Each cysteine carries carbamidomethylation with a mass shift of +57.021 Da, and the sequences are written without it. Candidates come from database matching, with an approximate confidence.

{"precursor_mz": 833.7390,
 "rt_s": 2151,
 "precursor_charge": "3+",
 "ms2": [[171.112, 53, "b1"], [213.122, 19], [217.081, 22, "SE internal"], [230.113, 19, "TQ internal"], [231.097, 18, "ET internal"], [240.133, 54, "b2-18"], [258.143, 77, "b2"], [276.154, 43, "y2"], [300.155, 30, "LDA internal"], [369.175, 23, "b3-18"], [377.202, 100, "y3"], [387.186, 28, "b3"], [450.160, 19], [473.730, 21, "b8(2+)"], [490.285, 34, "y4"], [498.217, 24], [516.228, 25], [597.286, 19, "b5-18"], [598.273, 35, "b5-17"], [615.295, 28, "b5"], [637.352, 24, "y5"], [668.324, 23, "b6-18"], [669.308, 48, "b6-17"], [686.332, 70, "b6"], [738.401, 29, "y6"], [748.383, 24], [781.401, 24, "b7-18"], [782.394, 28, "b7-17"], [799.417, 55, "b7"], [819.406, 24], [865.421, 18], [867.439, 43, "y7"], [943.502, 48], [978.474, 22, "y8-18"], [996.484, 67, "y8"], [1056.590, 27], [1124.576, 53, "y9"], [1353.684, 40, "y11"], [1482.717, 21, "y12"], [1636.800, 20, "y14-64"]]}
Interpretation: (ac)-KSELDAIM(ox)AETQKEETFLTEK [90%]
Theoretical neutral mass: 2498.2098 Da
Explained intensity: 84%
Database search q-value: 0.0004
Source protein: C4-type zinc ribbon domain-containing protein (Fjoh_0234, A5FNF0)
Residues: 151-171
Species: Flavobacterium johnsoniae
Stretches of unproven order: L4-D5, T11-Q12, E20-K21

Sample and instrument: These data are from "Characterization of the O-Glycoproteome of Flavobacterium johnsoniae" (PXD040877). Species of origin: Flavobacterium johnsoniae UW101. Conditions of this sample: strain: UW101; material: soluble fraction; extract: SDS-PAGE gel bands, trypsin digest. Cleavage enzyme: trypsin. Measurements were performed with Orbitrap Fusion Lumos as the instrument.